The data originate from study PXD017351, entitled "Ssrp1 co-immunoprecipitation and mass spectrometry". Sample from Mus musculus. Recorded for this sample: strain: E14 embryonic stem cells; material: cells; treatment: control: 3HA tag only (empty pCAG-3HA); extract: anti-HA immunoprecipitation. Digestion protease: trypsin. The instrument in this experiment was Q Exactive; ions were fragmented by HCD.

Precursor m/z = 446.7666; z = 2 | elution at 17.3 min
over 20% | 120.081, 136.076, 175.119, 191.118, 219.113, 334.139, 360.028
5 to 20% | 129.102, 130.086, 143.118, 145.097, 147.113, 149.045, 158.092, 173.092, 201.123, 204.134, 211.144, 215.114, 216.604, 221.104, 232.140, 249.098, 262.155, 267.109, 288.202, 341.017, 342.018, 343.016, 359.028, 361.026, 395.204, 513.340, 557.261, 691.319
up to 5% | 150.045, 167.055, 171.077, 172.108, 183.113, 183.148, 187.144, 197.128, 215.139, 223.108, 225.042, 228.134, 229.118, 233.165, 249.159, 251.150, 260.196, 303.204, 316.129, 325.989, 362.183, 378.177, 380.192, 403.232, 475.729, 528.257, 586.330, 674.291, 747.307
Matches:
  EHLPLVGK (good)
Chemical formula: C41H69N11O11
Error: +0.9 ppm
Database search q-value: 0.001
Protein match: F-box only protein 15 (Fbxo15, Q9QZN0)
Protein's organism: Mus musculus
Residues whose order the peaks leave open: E1-H2, P4-L5
Fragment ions: y1-H2O 129.102; y1-NH3 130.086; y1 147.113; y2 204.134; b2-H2O 249.098; b2 267.109; y3 303.204; b3-H2O 362.183; b3 380.192; y5 513.340